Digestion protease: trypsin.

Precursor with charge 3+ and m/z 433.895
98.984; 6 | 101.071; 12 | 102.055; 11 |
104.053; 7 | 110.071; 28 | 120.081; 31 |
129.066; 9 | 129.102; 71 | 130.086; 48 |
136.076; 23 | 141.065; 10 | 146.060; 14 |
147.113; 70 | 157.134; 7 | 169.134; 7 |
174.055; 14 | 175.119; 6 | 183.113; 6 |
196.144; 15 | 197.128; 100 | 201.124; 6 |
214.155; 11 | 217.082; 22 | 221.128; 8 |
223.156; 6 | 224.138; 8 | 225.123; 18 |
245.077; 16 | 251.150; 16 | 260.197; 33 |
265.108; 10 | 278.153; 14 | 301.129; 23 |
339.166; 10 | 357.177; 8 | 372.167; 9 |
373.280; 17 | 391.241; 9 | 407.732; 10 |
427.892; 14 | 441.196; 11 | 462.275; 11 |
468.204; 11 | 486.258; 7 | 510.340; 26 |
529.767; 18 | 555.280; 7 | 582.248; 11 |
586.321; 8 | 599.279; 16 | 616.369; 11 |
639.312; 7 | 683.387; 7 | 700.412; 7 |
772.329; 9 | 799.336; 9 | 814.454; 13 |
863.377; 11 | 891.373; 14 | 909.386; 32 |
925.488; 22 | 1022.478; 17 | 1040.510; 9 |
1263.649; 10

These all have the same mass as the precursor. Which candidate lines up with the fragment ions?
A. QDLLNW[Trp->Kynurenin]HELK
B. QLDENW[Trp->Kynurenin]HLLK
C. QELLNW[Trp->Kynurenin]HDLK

It's B: QLDENW[Trp->Kynurenin]HLLK.

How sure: strong, 90%
Fragment ions:
| m/z | ion |
|---|---|
| 101.07 | a1 |
| 102.06 | immonium E |
| 110.07 | immonium H |
| 129.10 | y1-18 |
| 130.09 | y1-17 |
| 147.11 | y1 |
| 214.16 | a2 |
| 217.08 | int. DE-28 |
| 223.16 | int. HL-28 |
| 224.14 | b2-18 |
| 225.12 | b2-17 |
| 245.08 | int. DE |
| 251.15 | int. HL |
| 260.20 | y2 |
| 339.17 | b3-18 |
| 357.18 | b3 |
| 373.28 | y3 |
| 407.73 | y6^2+ |
| 427.89 | prec-18^3+ |
| 468.20 | b4-18 |
| 510.34 | y4 |
| 529.77 | y8^2+ |
| 582.25 | b5-18 |
| 683.39 | y5-17 |
| 700.41 | y5 |
| 772.33 | b6-18 |
| 814.45 | y6 |
| 909.39 | b7-18 |
| 925.49 | y7-18 |
| 1022.48 | b8-18 |
| 1040.51 | y8-18 |